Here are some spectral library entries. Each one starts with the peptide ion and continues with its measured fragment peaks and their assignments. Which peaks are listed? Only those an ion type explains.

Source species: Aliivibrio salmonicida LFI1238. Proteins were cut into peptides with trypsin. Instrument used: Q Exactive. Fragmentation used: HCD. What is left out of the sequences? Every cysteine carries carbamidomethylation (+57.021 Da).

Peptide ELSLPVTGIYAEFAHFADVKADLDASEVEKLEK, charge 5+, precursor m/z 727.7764
258.145:20 = y2-H2O
272.160:27 = internal-TGI
298.176:40 = internal-SLP
310.212:30 = internal-LPV
312.155:100 = b3-H2O
330.166:41 = b3
355.198:39 = internal-PVTG
389.238:18 = y3
397.244:29 = internal-SLPV
425.239:26 = b4-H2O
468.282:23 = internal-PVTGI
517.335:22 = y4
558.637:21 = y15+++
646.378:21 = y5
723.870:18 = y13++
745.444:21 = y6
837.451:31 = y15++
837.951:36 = y15++ 13C
854.763:18 = y23+++
855.096:33 = y23+++ 13C
909.117:51 = y24+++
961.521:32 = y8
965.819:25 = y26+++
999.501:76 = y27+++
1004.018:28 = y18++
1032.558:34 = y9
1072.547:27 = y19++
1147.583:44 = y10
1260.666:21 = y11
1281.630:19 = y23++
1363.170:20 = y24++
1375.694:20 = y12
1446.727:24 = y13
Match probability: 99%